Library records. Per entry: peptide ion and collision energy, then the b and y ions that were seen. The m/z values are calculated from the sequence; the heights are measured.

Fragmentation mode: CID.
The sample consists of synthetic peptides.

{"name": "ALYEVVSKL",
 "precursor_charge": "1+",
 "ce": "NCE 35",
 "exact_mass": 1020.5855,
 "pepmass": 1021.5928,
 "ms2": [[347.229, 9, "y_3+"], [348.192, 8, "b_3+"], [446.297, 20, "y_4+"], [477.234, 24, "b_4+"], [545.366, 14, "y_5+"], [576.303, 100, "b_5+"], [674.408, 11, "y_6+"], [675.371, 79, "b_6+"], [762.403, 39, "b_7+"], [837.472, 12, "y_7+"], [890.498, 58, "b_8+"]]}

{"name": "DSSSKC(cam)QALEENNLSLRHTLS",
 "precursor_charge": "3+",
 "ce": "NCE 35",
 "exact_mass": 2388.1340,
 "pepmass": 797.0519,
 "ms2": [[229.124, 1, "y_4++"], [253.116, 1, "b_5++"], [290.098, 4, "b_3+"], [307.174, 1, "y_5++"], [320.182, 2, "y_3+"], [333.132, 1, "b_6++"], [377.130, 6, "b_4+"], [397.161, 2, "b_7++"], [407.233, 8, "y_7++"], [432.679, 7, "b_8++"], [457.241, 13, "y_4+"], [463.775, 4, "y_8++"], [489.221, 8, "b_9++"], [505.225, 9, "b_5+"], [577.817, 21, "y_10++"], [613.342, 46, "y_5+"], [618.264, 6, "b_11++"], [642.339, 27, "y_11++"], [665.256, 28, "b_6+"], [675.286, 24, "b_12++"], [706.860, 21, "y_12++"], [726.426, 42, "y_6+"], [732.307, 37, "b_13++"], [763.402, 35, "y_13++"], [788.849, 25, "b_14++"], [793.315, 1, "b_7+"], [798.921, 2, "y_14++"], [813.458, 100, "y_7+"], [832.365, 9, "b_15++"], [862.950, 12, "y_15++"], [864.352, 33, "b_8+"], [888.907, 6, "b_16++"], [926.542, 38, "y_8+"], [942.965, 99, "y_16++"], [966.958, 74, "b_17++"], [977.436, 34, "b_9+"], [1007.013, 15, "y_17++"], [1035.487, 65, "b_18++"], [1040.585, 12, "y_9+"], [1086.011, 16, "b_19++"], [1094.045, 21, "y_19++"], [1106.478, 24, "b_10+"], [1137.561, 5, "y_20++"], [1142.553, 5, "b_20++"], [1154.628, 18, "y_10+"], [1235.521, 12, "b_11+"], [1283.670, 11, "y_11+"], [1349.564, 5, "b_12+"], [1412.713, 7, "y_12+"], [1463.607, 3, "b_13+"], [1525.797, 1, "y_13+"], [1576.691, 2, "b_14+"], [1596.834, 1, "y_14+"], [1663.723, 1, "b_15+"], [1724.893, 1, "y_15+"], [1776.807, 1, "b_16+"]]}

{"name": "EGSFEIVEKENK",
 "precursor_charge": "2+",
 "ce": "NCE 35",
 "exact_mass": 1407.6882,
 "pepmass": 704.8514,
 "ms2": [[261.156, 26, "y_2+"], [274.103, 4, "b_3+"], [390.198, 18, "y_3+"], [421.172, 4, "b_4+"], [430.248, 4, "y_7++"], [494.769, 5, "y_8++"], [510.256, 1, "b_9++"], [518.293, 48, "y_4+"], [550.214, 12, "b_5+"], [568.303, 21, "y_9++"], [574.777, 1, "b_10++"], [611.819, 36, "y_10++"], [640.330, 31, "y_11++"], [647.336, 55, "y_5+"], [663.298, 10, "b_6+"], [746.404, 100, "y_6+"], [762.367, 9, "b_7+"], [859.488, 78, "y_7+"], [891.409, 14, "b_8+"], [988.531, 35, "y_8+"], [1019.504, 6, "b_9+"], [1135.599, 7, "y_9+"], [1148.547, 30, "b_10+"], [1222.631, 3, "y_10+"], [1262.590, 14, "b_11+"], [1279.653, 1, "y_11+"]]}

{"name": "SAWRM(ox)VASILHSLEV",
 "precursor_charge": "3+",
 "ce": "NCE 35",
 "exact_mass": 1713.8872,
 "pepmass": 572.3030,
 "ms2": [[247.129, 2, "y_2+"], [251.132, 1, "b_4++"], [345.156, 1, "b_3+"], [349.198, 1, "y_6++"], [360.213, 1, "y_3+"], [374.184, 2, "b_6++"], [405.740, 1, "y_7++"], [409.703, 4, "b_7++"], [447.245, 2, "y_4+"], [449.256, 2, "y_8++"], [453.219, 1, "b_8++"], [484.774, 2, "y_9++"], [501.257, 5, "b_4+"], [509.761, 1, "b_9++"], [534.308, 6, "y_10++"], [566.303, 4, "b_10++"], [584.304, 1, "y_5+"], [607.826, 1, "y_11++"], [634.832, 2, "b_11++"], [678.348, 1, "b_12++"], [697.388, 2, "y_6+"], [734.890, 23, "b_13++"], [747.361, 1, "b_6+"], [778.916, 2, "y_13++"], [799.411, 100, "b_14++"], [810.472, 1, "y_7+"], [814.435, 1, "y_14++"], [818.398, 2, "b_7+"], [897.504, 3, "y_8+"], [905.430, 1, "b_8+"], [968.541, 1, "y_9+"], [1018.514, 1, "b_9+"], [1131.598, 1, "b_10+"]]}

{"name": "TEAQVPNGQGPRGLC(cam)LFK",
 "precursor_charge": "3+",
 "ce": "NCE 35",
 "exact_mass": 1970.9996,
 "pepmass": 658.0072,
 "ms2": [[204.136, 1, "y_3++"], [231.098, 3, "b_2+"], [284.152, 5, "y_4++"], [294.181, 1, "y_2+"], [302.135, 2, "b_3+"], [369.204, 4, "y_6++"], [407.265, 3, "y_3+"], [430.193, 6, "b_4+"], [447.255, 2, "y_7++"], [524.292, 6, "y_9++"], [529.262, 23, "b_5+"], [567.296, 4, "y_4+"], [588.321, 8, "y_10++"], [616.832, 22, "y_11++"], [618.310, 7, "b_12++"], [626.314, 36, "b_6+"], [646.821, 49, "b_13++"], [680.380, 5, "y_5+"], [703.363, 4, "b_14++"], [722.380, 100, "y_13++"], [737.401, 2, "y_6+"], [740.357, 11, "b_7+"], [771.914, 38, "y_14++"], [783.378, 6, "b_15++"], [797.379, 4, "b_8+"], [835.943, 16, "y_15++"], [871.462, 30, "y_16++"], [893.503, 17, "y_7+"], [925.437, 3, "b_9+"], [935.983, 2, "y_17++"], [982.459, 2, "b_10+"], [990.555, 2, "y_8+"], [1047.577, 2, "y_9+"], [1079.512, 1, "b_11+"], [1175.635, 1, "y_10+"], [1670.880, 1, "y_15+"]]}